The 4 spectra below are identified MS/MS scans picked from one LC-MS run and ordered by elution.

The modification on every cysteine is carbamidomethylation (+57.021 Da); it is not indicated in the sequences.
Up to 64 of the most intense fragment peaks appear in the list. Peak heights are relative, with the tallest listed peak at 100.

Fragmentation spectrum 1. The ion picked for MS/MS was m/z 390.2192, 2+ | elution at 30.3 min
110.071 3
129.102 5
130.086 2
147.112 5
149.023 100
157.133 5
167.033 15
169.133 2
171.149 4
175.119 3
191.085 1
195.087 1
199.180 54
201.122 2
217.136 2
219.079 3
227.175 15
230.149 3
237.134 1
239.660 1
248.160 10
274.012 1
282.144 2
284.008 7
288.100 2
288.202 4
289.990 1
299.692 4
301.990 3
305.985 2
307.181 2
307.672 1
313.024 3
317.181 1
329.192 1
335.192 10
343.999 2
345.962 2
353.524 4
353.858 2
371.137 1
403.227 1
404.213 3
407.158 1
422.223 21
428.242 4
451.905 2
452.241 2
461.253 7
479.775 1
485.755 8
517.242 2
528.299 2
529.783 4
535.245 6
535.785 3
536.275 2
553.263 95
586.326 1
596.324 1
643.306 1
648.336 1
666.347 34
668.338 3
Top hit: LLMSSTK, almost certain
Ions assigned:
110.071 3 none
129.102 5 y1-H2O
130.086 2 y1-NH3
147.112 5 y1
149.023 100 none
157.133 5 none
167.033 15 none
169.133 2 none
171.149 4 none
175.119 3 none
191.085 1 MS-CO internal
195.087 1 none
199.180 54 a2
201.122 2 none
217.136 2 none
219.079 3 MS internal
227.175 15 b2
230.149 3 y2-H2O
237.134 1 none
239.660 1 none
248.160 10 y2
274.012 1 none
282.144 2 none
284.008 7 none
288.100 2 none
288.202 4 none
289.990 1 none
299.692 4 none
301.990 3 none
305.985 2 none
307.181 2 none
307.672 1 none
313.024 3 none
317.181 1 y3-H2O
329.192 1 none
335.192 10 y3
343.999 2 none
345.962 2 none
353.524 4 none
353.858 2 none
371.137 1 none
403.227 1 none
404.213 3 y4-H2O
407.158 1 MSST internal
422.223 21 y4
428.242 4 none
451.905 2 none
452.241 2 none
461.253 7 none
479.775 1 none
485.755 8 none
517.242 2 none
528.299 2 none
529.783 4 none
535.245 6 none
535.785 3 none
536.275 2 none
553.263 95 y5
586.326 1 none
596.324 1 none
643.306 1 none
648.336 1 y6-H2O
666.347 34 y6
668.338 3 none

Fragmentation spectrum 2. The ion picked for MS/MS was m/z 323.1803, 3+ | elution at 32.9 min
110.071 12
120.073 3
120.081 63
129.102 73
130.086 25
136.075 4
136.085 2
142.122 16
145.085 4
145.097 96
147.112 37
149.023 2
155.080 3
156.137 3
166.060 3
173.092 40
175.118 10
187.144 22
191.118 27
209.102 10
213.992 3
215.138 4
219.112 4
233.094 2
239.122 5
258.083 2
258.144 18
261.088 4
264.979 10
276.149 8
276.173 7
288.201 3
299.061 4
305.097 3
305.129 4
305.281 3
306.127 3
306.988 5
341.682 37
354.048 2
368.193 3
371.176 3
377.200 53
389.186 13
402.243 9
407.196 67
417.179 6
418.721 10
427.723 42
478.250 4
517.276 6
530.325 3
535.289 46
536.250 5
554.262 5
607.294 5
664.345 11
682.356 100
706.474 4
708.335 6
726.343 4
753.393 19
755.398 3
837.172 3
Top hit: ITAFKMEK, almost certain
Ions assigned:
110.071 12 none
120.073 3 none
120.081 63 Imm-F
129.102 73 y1-H2O
130.086 25 y1-NH3
136.075 4 none
136.085 2 none
142.122 16 none
145.085 4 none
145.097 96 TA-CO internal
147.112 37 y1
149.023 2 none
155.080 3 TA-H2O internal
156.137 3 none
166.060 3 none
173.092 40 TA internal
175.118 10 none
187.144 22 a2
191.118 27 AF-CO internal
209.102 10 none
213.992 3 none
215.138 4 b2
219.112 4 AF internal
233.094 2 ME-CO internal
239.122 5 none
258.083 2 none
258.144 18 y2-H2O
261.088 4 ME internal
264.979 10 none
276.149 8 none
276.173 7 none
288.201 3 none
299.061 4 none
305.097 3 none
305.129 4 none
305.281 3 none
306.127 3 none
306.988 5 none
341.682 37 y5^2
354.048 2 none
368.193 3 y6-H2O^2
371.176 3 none
377.200 53 y6^2
389.186 13 y3-H2O
402.243 9 none
407.196 67 y3
417.179 6 none
418.721 10 y7-H2O^2
427.723 42 y7^2
478.250 4 none
517.276 6 y4-H2O
530.325 3 none
535.289 46 y4
536.250 5 FKME internal
554.262 5 none
607.294 5 none
664.345 11 y5-H2O
682.356 100 y5
706.474 4 none
708.335 6 none
726.343 4 none
753.393 19 y6
755.398 3 none
837.172 3 none

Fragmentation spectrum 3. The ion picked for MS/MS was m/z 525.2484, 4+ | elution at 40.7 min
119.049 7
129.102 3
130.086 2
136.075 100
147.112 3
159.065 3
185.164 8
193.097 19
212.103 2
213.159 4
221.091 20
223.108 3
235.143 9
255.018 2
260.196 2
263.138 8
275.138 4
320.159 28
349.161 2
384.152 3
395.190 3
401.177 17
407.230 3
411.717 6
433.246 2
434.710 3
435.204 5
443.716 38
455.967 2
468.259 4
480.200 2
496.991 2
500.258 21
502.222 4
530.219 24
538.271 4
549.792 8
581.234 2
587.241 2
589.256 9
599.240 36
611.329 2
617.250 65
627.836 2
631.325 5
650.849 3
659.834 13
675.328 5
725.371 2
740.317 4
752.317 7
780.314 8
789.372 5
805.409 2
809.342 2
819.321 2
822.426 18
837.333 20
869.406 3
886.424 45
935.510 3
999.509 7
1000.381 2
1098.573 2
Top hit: REDESYGYVLPNHMM(ox)LK, highly likely; else REDESYGYVLPNHM(ox)MLK, less likely
Ions assigned (best match):
119.049 7 none
129.102 3 y1-H2O
130.086 2 y1-NH3
136.075 100 Imm-Y
147.112 3 y1
159.065 3 none
185.164 8 VL-CO internal
193.097 19 YG-CO internal
212.103 2 PN internal
213.159 4 VL internal
221.091 20 YG internal
223.108 3 none
235.143 9 YV-CO internal
255.018 2 none
260.196 2 y2
263.138 8 YV internal
275.138 4 none
320.159 28 GYV internal
349.161 2 PNH internal
384.152 3 b3-NH3
395.190 3 y6^2
401.177 17 b3
407.230 3 y3
411.717 6 y7-CH4SO^2
433.246 2 GYVL internal
434.710 3 none
435.204 5 y7-NH3^2
443.716 38 y7^2
455.967 2 none
468.259 4 y8-CH4SO^2
480.200 2 PNHM internal
496.991 2 none
500.258 21 y8^2
502.222 4 a4
530.219 24 b4
538.271 4 y4
549.792 8 y9^2
581.234 2 none
587.241 2 none
589.256 9 a5
599.240 36 b5-H2O
611.329 2 y5-CH4SO
617.250 65 b5
627.836 2 y11-CH4SO^2
631.325 5 y10^2
650.849 3 none
659.834 13 y11^2
675.328 5 y5
725.371 2 y6-CH4SO
740.317 4 PNHMM(ox)L internal
752.317 7 a6
780.314 8 b6
789.372 5 y6
805.409 2 none
809.342 2 a7
819.321 2 b7-H2O
822.426 18 y7-CH4SO
837.333 20 b7
869.406 3 y7-NH3
886.424 45 y7
935.510 3 y8-CH4SO
999.509 7 y8
1000.381 2 none
1098.573 2 y9

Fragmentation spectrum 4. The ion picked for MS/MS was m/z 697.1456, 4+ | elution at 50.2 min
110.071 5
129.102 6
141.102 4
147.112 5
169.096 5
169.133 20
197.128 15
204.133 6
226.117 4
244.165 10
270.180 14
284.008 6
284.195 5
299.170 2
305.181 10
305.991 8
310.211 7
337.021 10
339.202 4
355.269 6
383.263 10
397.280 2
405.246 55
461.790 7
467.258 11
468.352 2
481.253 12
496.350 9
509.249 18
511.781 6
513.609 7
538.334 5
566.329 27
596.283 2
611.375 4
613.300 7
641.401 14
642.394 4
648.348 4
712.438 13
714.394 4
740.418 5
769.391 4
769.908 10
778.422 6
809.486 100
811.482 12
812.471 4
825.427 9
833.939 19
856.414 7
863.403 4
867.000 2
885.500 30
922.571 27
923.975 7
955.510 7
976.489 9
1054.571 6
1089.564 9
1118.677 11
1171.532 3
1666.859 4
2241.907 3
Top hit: VGILLDEASGVNKNQQPVLPAGLQVPK isolated at M+1, highly likely
Ions assigned:
110.071 5 none
129.102 6 a2
141.102 4 PA-CO internal
147.112 5 y1
169.096 5 PA internal
169.133 20 PV-CO internal
197.128 15 PV internal
204.133 6 none
226.117 4 QP internal
244.165 10 y2
270.180 14 b3
284.008 6 none
284.195 5 GIL internal
299.170 2 GLQ internal
305.181 10 none
305.991 8 none
310.211 7 PVL internal
337.021 10 none
339.202 4 LPAG internal
355.269 6 a4
383.263 10 b4
397.280 2 GILL internal
405.246 55 y8^2
461.790 7 y9^2
467.258 11 PAGLQ internal
468.352 2 a5
481.253 12 none
496.350 9 b5
509.249 18 none
511.781 6 none
513.609 7 none
538.334 5 none
566.329 27 PAGLQV internal
596.283 2 none
611.375 4 b6
613.300 7 none
641.401 14 y6
642.394 4 none
648.348 4 none
712.438 13 y7
714.394 4 none
740.418 5 b7
769.391 4 none
769.908 10 b15^2
778.422 6 none
809.486 100 y8
811.482 12 none
812.471 4 none
825.427 9 b16-NH3^2
833.939 19 b16^2
856.414 7 none
863.403 4 none
867.000 2 none
885.500 30 none
922.571 27 y9
923.975 7 none
955.510 7 b10
976.489 9 none
1054.571 6 b11
1089.564 9 none
1118.677 11 y11
1171.532 3 none
1666.859 4 b16
2241.907 3 none

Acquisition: In terms of species, the sample is from Homo sapiens. Protease for the digest: trypsin. Fragmentation = HCD.